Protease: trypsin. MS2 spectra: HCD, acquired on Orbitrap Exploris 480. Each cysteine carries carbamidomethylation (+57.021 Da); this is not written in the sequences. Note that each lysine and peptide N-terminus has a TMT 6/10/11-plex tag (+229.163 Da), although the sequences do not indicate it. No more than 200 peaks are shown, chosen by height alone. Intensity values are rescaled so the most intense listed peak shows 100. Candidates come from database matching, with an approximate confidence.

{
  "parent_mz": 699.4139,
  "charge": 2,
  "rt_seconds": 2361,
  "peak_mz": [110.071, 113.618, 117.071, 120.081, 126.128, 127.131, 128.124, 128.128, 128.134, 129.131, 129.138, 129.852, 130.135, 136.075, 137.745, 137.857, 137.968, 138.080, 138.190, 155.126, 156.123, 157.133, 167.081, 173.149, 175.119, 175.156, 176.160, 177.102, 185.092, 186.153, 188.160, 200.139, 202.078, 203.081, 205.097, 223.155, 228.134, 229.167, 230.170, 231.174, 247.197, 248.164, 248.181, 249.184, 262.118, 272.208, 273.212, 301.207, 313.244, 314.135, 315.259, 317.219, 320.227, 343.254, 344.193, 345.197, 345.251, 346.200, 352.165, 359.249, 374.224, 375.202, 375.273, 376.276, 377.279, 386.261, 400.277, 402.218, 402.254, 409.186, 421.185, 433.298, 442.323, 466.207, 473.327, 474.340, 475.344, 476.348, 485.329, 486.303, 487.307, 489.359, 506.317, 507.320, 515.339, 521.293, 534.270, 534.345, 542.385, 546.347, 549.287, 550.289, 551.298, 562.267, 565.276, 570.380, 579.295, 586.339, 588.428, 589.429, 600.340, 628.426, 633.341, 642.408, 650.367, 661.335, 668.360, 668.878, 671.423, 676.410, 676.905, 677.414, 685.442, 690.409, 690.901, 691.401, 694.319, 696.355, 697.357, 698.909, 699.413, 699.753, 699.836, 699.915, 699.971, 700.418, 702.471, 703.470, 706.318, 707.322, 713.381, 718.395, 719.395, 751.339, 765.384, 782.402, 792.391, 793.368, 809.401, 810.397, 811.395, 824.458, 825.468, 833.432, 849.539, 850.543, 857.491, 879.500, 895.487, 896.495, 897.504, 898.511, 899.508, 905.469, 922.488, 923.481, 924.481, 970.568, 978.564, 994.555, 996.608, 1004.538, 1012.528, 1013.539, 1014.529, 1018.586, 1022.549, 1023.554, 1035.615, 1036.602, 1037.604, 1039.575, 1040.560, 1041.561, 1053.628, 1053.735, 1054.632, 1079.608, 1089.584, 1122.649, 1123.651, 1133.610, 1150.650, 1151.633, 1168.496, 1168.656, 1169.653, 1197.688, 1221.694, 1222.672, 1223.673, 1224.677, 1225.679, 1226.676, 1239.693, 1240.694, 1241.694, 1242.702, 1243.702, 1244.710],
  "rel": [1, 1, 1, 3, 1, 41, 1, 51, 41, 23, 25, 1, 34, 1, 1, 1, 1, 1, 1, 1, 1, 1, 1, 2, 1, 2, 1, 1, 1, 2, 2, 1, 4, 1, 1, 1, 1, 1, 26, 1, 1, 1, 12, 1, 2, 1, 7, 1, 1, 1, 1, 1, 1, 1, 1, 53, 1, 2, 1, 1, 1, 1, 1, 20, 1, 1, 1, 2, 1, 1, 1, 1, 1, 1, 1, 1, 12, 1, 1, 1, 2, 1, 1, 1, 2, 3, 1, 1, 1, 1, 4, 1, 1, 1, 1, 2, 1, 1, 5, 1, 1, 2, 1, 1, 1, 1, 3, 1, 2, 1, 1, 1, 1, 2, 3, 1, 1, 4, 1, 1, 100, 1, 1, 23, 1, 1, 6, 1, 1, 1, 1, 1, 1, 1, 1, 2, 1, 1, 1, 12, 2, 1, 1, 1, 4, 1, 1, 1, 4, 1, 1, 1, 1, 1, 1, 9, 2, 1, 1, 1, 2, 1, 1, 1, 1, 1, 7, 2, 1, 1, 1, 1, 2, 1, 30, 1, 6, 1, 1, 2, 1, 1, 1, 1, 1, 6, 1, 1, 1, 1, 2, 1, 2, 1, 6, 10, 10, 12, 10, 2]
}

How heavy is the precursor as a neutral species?
The expression (m/z − 1.00728) × 2 evaluates to 1396.813 Da.

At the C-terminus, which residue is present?
K, lysine.

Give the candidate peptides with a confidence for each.
N[Deamidated]GFFNIVK
Posterior probability: 99%
Alternatives: none

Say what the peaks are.
immonium F at 120.081 | reporter ion at 126.128 | reporter ion at 127.131 | reporter ion at 128.124 | reporter ion at 128.128 | reporter ion at 128.134 | reporter ion at 129.131 | reporter ion at 129.138 | reporter ion at 130.135 | internal GF-CO at 177.102 | internal NI-CO at 200.139 | internal GF at 205.097 | internal NI at 228.134 | tag ion at 230.170 | tag ion isotope at 231.174 | internal FN at 262.118 | b(1) at 345.197 | b(1) isotope at 346.200 | internal GFF at 352.165 | y(1)-NH3 at 359.249 | a(2) at 374.224 | internal FNI at 375.202 | y(1) at 376.276 | y(1) isotope at 377.279 | b(2) at 402.218 | internal FFN at 409.186 | internal GFFN at 466.207 | y(2) at 475.344 | y(2) isotope at 476.348 | a(3) at 521.293 | b(3) at 549.287 | b(3) isotope at 550.289 | y(3) at 588.428 | y(3) isotope at 589.429 | a(4) at 668.360 | y(4)-NH3 at 685.442 | parent-H2O²⁺ at 690.409 | parent-NH3²⁺ at 690.901 | parent-NH3²⁺ isotope at 691.401 | b(4) at 696.355 | b(4) isotope at 697.357 | parent²⁺ at 699.413 | parent²⁺ isotope at 699.915 | parent²⁺ 2nd isotope at 700.418 | y(4) at 702.471 | y(4) isotope at 703.470 | a(5) at 782.402 | b(5)-H2O at 792.391 | b(5)-NH3 at 793.368 | b(5) at 810.397 | b(5) isotope at 811.395 | y(5) at 849.539 | y(5) isotope at 850.543 | a(6) at 895.487 | a(6) isotope at 896.495 | a(6) 2nd isotope at 897.504 | a(6) 3rd isotope at 898.511 | b(6)-H2O at 905.469 | b(6) at 923.481 | b(6) isotope at 924.481 | a(7) at 994.555 | y(6) at 996.608 | b(7)-H2O at 1004.538 | b(7) at 1022.549 | b(7) isotope at 1023.554 | y(7)-NH3 at 1036.602 | y(7)-NH3 isotope at 1037.604 | y(7) at 1053.628 | y(7) isotope at 1054.632

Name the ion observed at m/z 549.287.
It is b(3) at m/z 549.287: the first 3 residues (NGF), charge 1+.

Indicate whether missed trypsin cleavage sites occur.
Count: 0.

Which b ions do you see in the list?
b1, b2, b3, b4, b5, b6 and b7.